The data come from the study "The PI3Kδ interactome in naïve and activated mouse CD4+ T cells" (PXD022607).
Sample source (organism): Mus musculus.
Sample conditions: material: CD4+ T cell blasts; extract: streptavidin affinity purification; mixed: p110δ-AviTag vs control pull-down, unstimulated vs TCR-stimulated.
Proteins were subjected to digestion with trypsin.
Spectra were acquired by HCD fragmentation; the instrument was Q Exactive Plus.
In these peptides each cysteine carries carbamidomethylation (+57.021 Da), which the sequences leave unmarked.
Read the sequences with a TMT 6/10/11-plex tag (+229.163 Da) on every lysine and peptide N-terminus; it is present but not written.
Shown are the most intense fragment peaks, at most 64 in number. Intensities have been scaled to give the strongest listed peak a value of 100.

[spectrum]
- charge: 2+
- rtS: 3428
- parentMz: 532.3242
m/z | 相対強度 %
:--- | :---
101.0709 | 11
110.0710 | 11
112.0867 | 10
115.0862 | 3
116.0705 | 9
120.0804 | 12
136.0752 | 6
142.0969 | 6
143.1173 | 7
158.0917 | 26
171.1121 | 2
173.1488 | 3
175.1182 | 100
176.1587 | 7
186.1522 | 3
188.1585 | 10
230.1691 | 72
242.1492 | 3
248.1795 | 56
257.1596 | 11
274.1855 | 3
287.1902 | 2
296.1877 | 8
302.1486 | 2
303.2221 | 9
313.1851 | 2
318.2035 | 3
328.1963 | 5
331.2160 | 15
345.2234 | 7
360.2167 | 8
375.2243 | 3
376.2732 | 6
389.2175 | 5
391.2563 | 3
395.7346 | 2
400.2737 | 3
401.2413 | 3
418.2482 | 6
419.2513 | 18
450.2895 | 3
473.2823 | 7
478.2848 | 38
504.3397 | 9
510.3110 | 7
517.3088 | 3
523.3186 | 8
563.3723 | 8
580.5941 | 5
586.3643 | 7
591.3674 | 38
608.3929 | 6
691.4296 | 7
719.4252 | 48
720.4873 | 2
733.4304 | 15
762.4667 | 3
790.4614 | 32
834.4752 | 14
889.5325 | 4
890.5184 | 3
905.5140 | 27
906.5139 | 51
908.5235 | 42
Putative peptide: TFLQAVR (high, 99%)
PTMs: only the fixed ones
Calculated mass: 1062.6389 Da
Precursor error: -4.7 ppm
Bonds covered: 6 of 6
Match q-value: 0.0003
Observed mass: 1062.634 Da
Order taken from the database: none
Peak annotations:
ion	m/z
y1	175.1182
intact tag	230.1691
b4	719.4252
b3	591.3674
b2	478.2848
b5	790.4614
y1-17	158.0917
b1	331.2160
y6	733.4304
immonium F	120.0804
y2-17	257.1596
immonium Q	101.0709
immonium R-17	112.0867
a1	303.2221
a3	563.3723
parent-18(2+)	523.3186
y5	586.3643
internal AV-28	143.1173
a4	691.4296
y3	345.2234
y4	473.2823
y3-17	328.1963
internal FLQ	389.2175
b6	889.5325
a2	450.2895
a5	762.4667
internal LQ	242.1492
y2	274.1855
internal LQA	313.1851
internal AV	171.1121